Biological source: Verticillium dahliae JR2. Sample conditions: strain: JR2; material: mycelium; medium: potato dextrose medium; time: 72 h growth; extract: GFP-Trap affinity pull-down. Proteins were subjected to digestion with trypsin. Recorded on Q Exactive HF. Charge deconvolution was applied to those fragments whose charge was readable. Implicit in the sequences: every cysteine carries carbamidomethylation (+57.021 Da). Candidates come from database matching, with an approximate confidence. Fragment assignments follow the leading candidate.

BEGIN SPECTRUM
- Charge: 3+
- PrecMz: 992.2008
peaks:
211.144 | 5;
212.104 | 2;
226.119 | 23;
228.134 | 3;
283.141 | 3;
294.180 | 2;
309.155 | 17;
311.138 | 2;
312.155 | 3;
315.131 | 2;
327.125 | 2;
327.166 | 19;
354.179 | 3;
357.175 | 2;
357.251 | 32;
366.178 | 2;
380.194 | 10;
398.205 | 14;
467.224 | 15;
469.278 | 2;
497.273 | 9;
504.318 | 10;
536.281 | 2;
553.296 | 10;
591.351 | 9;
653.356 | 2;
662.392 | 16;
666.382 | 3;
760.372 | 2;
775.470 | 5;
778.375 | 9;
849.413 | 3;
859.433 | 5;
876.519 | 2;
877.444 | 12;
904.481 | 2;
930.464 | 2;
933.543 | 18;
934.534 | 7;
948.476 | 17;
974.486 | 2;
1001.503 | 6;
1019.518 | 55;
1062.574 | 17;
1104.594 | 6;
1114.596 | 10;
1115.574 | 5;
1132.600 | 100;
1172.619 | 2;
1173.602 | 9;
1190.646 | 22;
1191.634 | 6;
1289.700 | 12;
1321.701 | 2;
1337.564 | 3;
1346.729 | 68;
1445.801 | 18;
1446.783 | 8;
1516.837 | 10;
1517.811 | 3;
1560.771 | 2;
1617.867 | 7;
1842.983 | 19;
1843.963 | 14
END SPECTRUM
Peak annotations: 357.251 y3, 504.318 y4, 591.351 y5, 662.392 y6, 775.470 y7, 876.519 y8, 933.543 y9, 1062.574 y10, 1190.646 y11, 1289.700 y12, 1346.729 y13, 1445.801 y14, 1516.837 y15, 1617.867 y16, 1842.983 y18, 366.178 b3, 467.224 b4, 778.375 b7, 877.444 b8, 948.476 b9, 1019.518 b10, 1132.600 b11, 1172.619 y11-18, 1173.602 y11-17, 760.372 b7-18, 859.433 b8-18, 930.464 b9-18, 1001.503 b10-18, 1114.596 b11-18, 211.144 internal IP, 226.119 internal PQ, 228.134 internal VQ, 309.155 internal PQT-18, 312.155 internal PVD, 315.131 internal QEG, 327.166 internal PQT, 357.175 internal VQE, 398.205 internal PQTA, 497.273 internal PQTAV, 553.296 internal PVDVAA
Interpretation: LDHTPVDVAAIPQTAVGVQEGTIASFPLK [almost certain]
Precursor error: -0.2 ppm; Explained intensity: 86%; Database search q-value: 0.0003; Organism: Verticillium dahliae; Order not shown by the fragments: L1-H3, P5-D7, P12-Q13, P27-K29